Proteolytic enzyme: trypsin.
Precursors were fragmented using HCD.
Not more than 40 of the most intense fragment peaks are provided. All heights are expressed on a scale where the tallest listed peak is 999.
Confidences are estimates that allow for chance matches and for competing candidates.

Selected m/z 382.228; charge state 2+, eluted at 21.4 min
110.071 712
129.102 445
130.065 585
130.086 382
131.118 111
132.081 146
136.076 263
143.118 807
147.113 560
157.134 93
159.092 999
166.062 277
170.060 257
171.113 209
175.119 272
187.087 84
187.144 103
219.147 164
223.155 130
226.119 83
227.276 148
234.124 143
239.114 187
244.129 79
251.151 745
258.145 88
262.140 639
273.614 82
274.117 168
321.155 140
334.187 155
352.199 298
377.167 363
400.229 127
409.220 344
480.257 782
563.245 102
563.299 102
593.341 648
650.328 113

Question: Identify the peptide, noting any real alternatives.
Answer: GLLAAYR
Certainty: 95%

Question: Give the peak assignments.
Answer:
175.119: y1
409.220: y3
480.257: y4
593.341: y5
171.113: b2
321.155: y2-NH3
143.118: a2
136.076: imm Y

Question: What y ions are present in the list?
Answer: y1, y3, y4 and y5.

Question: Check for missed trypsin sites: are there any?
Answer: No site was missed.

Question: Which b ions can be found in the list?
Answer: b2.

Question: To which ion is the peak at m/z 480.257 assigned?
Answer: The peak at m/z 480.257 comes from y4, that is, the last 4 residues (AAYR), charge 1+.